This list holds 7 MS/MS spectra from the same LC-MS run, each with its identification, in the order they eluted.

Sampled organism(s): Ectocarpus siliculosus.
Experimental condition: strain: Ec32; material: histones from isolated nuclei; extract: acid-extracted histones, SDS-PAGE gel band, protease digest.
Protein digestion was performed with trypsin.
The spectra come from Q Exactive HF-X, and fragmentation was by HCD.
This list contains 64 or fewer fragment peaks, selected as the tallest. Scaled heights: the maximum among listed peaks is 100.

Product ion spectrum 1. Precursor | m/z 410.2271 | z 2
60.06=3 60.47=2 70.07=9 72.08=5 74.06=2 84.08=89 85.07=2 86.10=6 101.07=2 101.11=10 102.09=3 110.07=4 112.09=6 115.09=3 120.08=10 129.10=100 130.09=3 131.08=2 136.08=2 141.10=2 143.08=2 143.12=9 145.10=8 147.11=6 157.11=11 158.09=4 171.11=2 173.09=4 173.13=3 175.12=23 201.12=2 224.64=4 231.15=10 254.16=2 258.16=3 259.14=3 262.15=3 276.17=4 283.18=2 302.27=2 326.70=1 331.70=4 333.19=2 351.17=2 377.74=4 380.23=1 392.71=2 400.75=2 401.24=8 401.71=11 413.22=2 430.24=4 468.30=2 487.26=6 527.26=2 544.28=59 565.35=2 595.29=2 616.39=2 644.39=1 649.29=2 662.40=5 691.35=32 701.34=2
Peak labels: 175.12 y1 +R | 430.24 y4 +PSA | 544.28 y6 +GG | 691.35 y7 +F | 276.17 b2 +KF | 333.19 b3 +G | 487.26 b5 +GP | 157.11 y1-H2O | 158.09 y1-NH3 | 413.22 y4-NH3 | 527.26 y6-NH3 | 258.16 b2-H2O | 259.14 b2-NH3 | 101.11 a1 | 401.71 prec-NH3^2 | 70.07 immonium P | 84.08 immonium K-NH3 | 112.09 immonium R-NH3 | 120.08 immonium F
Shortlist:
1. KFGGPSAR (confidence 0.99)
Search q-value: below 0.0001

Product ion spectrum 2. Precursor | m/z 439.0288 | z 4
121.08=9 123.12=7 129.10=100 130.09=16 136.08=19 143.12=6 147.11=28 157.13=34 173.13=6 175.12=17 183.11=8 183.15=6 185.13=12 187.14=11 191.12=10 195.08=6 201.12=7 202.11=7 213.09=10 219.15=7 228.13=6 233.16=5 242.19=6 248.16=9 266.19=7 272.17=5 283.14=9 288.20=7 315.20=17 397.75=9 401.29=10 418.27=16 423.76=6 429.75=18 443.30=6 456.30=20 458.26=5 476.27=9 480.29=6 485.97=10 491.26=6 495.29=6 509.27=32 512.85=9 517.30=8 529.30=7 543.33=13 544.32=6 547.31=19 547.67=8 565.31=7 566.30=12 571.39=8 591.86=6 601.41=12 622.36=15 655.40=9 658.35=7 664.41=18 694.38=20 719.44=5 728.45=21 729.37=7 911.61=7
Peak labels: 147.11 y1 +K | 315.20 y3 +PA | 443.30 y4 +K | 571.39 y5 +K | 911.61 y9 | 456.30 y9^2 | 512.85 y10^2 +L | 664.41 y13^2 +DST | 728.45 y14^2 +K | 485.97 y14^3 | 185.13 b2 +IA | 591.86 b12^2 | 129.10 y1-H2O | 130.09 y1-NH3 | 201.12 y2-NH3 | 655.40 y13-H2O^2 | 719.44 y14-H2O^2 | 157.13 a2 | 228.13 internal LGG
Shortlist:
1. IAIKDSTLGGLLKKPAK (confidence 0.99)
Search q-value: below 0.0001

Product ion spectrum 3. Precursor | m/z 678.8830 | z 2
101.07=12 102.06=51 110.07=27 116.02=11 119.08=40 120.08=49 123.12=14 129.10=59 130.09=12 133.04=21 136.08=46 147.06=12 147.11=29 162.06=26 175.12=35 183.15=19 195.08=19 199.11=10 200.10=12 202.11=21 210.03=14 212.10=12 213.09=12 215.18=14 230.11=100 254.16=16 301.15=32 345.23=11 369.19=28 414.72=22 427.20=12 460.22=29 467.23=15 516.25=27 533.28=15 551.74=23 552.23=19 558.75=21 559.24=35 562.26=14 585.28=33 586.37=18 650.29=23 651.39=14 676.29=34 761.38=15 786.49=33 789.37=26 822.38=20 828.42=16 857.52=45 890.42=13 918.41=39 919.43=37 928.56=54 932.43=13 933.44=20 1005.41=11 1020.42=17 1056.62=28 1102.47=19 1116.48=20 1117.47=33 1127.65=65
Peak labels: 175.12 y1 +R | 345.23 y3 +GL | 586.37 y5 +LQ | 786.49 y7 +SI | 857.52 y8 +A | 928.56 y9 +A | 1056.62 y10 +Q | 1127.65 y11 +A | 230.11 b2 +TQ | 301.15 b3 +A | 212.10 b2-H2O | 213.09 b2-NH3 | 101.07 immonium Q
Shortlist:
1. TQAQAASILQGLR (confidence 0.99)
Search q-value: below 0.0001

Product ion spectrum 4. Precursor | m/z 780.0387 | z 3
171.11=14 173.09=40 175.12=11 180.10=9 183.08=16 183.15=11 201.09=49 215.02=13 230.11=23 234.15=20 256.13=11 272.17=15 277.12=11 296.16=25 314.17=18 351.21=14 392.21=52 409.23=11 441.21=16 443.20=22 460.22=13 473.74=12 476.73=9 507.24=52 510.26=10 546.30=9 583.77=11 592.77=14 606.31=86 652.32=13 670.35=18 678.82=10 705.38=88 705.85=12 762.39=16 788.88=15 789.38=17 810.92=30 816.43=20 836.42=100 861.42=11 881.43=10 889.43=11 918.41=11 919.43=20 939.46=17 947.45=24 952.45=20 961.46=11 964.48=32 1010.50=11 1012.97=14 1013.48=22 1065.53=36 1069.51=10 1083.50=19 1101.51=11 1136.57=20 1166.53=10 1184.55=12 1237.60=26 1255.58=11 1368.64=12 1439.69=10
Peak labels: 234.15 y2 +SK | 392.21 y4 +GT | 507.24 y5 +D | 606.31 y6 +V | 705.38 y7 +V | 836.42 y8 +M | 964.48 y9 +Q | 1065.53 y10 +T | 1136.57 y11 +A | 1237.60 y12 +T | 1368.64 y13 +M | 1439.69 y14 +A | 788.88 y15^2 +H | 939.46 y18^2 +TTV | 1012.97 y19^2 +M(ox) | 1069.51 y20^2 +L | 201.09 b2 +EA | 314.17 b3 +L | 1101.51 b10 | 947.45 y9-NH3 | 473.74 y9-H2O^2 | 183.08 b2-H2O | 296.16 b3-H2O | 443.20 b4-H2O | 881.43 b8-H2O | 441.21 b8-H2O^2 | 952.45 b9-H2O | 476.73 b9-H2O^2 | 1083.50 b10-H2O | 1184.55 b11-H2O | 592.77 b11-H2O^2 | 1255.58 b12-H2O | 678.82 b13-H2O^2 | 173.09 a2 | 230.11 internal TQ | 460.22 internal TQMV | 789.38 y15^2 M+1 | 1013.48 y19^2 M+1
Shortlist:
1. EALM(ox)TTVHAMTATQMVVDGTSK (confidence 0.99)
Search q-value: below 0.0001

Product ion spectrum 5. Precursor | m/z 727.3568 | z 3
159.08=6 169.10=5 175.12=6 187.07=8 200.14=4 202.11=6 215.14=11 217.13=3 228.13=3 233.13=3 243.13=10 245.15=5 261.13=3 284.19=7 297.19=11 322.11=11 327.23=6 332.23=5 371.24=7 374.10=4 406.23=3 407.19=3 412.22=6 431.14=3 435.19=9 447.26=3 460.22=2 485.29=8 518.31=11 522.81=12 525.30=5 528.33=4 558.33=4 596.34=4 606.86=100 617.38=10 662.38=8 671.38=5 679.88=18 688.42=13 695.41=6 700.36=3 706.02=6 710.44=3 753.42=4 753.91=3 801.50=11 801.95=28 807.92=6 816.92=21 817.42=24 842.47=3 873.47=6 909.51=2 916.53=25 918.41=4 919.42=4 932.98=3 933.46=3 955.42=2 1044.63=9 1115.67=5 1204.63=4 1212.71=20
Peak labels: 406.23 y4 | 679.88 y13^2 | 753.42 y14^2 +F | 801.95 y15^2 +P | 932.98 y17^2 +DM(ox) | 187.07 b2 +GE | 431.14 b4 +ED | 200.14 y2-H2O | 159.08 a2 | 706.02 prec-CH4SO^3
Shortlist:
1. GEEDM(ox)PFPSATRDVLISTAK (confidence 0.90)
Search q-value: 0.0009
Apparently also in the isolation window: LEPAKDLAVFPVR, charge 2, m/z 727.92; its peaks: 175.12 y1 | 243.13 b2 | 371.24 y3 | 518.31 y4 | 617.38 y5 | 688.42 y6 | 801.50 y7 | 916.53 y8 | 1044.63 y9 | 1212.71 y11

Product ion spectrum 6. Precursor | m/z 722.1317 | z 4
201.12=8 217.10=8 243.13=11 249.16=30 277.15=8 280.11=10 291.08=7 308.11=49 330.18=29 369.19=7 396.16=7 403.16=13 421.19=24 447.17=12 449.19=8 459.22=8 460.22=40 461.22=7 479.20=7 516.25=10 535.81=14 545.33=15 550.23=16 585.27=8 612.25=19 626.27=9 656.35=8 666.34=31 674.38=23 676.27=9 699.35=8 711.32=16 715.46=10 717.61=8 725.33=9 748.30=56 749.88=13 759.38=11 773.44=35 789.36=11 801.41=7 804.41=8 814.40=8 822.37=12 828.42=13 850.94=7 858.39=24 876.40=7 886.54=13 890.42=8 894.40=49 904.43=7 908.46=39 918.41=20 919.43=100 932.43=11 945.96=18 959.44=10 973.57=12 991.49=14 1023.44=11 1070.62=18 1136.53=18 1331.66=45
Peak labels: 545.33 y5 | 674.38 y6 +E | 773.44 y7 +V | 886.54 y8 +I | 973.57 y9 +S | 1070.62 y10 +P | 535.81 y10^2 | 814.40 b8 | 850.94 b17^2 | 908.46 b18^2 +D | 656.35 y6-H2O | 699.35 b14-H2O^2 | 749.88 b15-H2O^2 | 991.49 b20-H2O^2
Shortlist:
1. KIAEGEADKLGDTSTLADPSIVEGLVEK (confidence 0.90)
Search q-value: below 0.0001

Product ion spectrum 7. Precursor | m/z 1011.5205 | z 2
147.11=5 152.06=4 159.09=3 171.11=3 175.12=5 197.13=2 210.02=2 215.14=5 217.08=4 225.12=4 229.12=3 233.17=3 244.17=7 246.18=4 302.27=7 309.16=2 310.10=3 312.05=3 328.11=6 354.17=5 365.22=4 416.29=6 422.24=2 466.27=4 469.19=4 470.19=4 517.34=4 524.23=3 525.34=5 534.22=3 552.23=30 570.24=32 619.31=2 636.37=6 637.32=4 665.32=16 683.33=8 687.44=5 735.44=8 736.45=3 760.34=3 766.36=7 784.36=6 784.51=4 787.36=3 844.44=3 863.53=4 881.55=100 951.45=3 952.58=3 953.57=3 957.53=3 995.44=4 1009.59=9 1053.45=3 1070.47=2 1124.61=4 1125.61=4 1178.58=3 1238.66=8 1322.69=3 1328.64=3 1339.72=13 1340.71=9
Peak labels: 147.11 y1 +K | 246.18 y2 +V | 416.29 y4 +GL | 517.34 y5 +T | 687.44 y7 +GL | 784.51 y8 +P | 881.55 y9 +P | 952.58 y10 +A | 1009.59 y11 +G | 1124.61 y12 +D | 1238.66 y13 +N | 1339.72 y14 +T | 225.12 b2 +(pyro)-QL | 354.17 b3 +E | 469.19 b4 +D | 570.24 b5 +T | 683.33 b6 +L | 784.36 b7 +T | 1070.47 b10 +NDG | 863.53 y9-H2O | 1322.69 y14-NH3 | 552.23 b5-H2O | 665.32 b6-H2O | 766.36 b7-H2O | 995.44 b9-H2O | 1053.45 b10-NH3 | 197.13 a2 | 171.11 internal GL | 215.14 internal TL | 217.08 internal DT | 365.22 internal PPGL | 1125.61 y12 M+1
Shortlist:
1. (pyro)-QLEDTLTNDGAPPGLTGLVK (confidence 0.99)
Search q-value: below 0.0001